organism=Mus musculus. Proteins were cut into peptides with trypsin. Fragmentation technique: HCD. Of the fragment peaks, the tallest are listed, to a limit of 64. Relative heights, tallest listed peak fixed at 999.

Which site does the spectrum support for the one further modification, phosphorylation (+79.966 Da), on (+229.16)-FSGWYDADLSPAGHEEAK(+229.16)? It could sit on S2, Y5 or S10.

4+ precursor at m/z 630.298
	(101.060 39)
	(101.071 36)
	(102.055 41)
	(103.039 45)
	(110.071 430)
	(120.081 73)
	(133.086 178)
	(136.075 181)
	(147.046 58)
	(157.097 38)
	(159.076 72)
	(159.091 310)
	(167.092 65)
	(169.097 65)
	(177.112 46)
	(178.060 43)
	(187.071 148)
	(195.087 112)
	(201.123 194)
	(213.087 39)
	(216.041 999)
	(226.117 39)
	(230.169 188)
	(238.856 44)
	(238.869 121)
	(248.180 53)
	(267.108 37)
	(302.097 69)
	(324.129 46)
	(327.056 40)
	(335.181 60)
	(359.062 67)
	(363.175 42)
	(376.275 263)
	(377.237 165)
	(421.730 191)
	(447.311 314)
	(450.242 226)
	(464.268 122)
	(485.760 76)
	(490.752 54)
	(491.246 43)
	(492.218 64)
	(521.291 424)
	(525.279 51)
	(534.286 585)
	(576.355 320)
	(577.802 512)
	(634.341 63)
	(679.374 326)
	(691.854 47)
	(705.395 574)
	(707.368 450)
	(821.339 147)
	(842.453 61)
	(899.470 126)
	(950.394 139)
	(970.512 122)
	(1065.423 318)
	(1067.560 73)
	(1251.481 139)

Modification at Y5 explains b_2 at 464.268, b_3 at 521.291 and b_4 at 707.368; modification at S2 does not. For y_9++ at 577.802, b_6 at 1065.423 and b_8 at 1251.481, Y5 gives a match and placement on S10 gives none. The site is Y5, and the peptide is written (+229.16)-FSGWY(+79.97)DADLSPAGHEEAK(+229.16).

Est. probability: 99%
Annotated peaks: 102.055 [Imm-E], 110.071 [Imm-H], 120.081 [Imm-F], 136.075 [Imm-Y], 159.076 [int(DA-CO)], 159.091 [Imm-W], 167.092 [int(GH-CO)], 169.097 [int(PA)], 187.071 [int(DA)], 195.087 [int(GH)], 201.123 [int(LS)], 216.041 [Imm-Y(ph)], 226.117 [int(PAG)], 230.169 [cleaved tag], 267.108 [int(HE)], 302.097 [int(DAD)], 324.129 [int(GHE)], 359.062 [int(Y(+79.97)D)], 363.175 [int(PAGH)], 376.275 [y_1], 377.237 [b_1], 421.730 [y_5++], 447.311 [y_2], 450.242 [y_6++], 464.268 [b_2], 485.760 [y_7++], 492.218 [int(PAGHE)], 521.291 [b_3], 525.279 [y_8-H2O++], 534.286 [y_8++], 576.355 [y_3], 577.802 [y_9++], 634.341 [y_10++], 679.374 [a_4], 691.854 [y_11++], 705.395 [y_4], 707.368 [b_4], 842.453 [y_5], 899.470 [y_6], 950.394 [b_5], 970.512 [y_7], 1065.423 [b_6], 1067.560 [y_8], 1251.481 [b_8]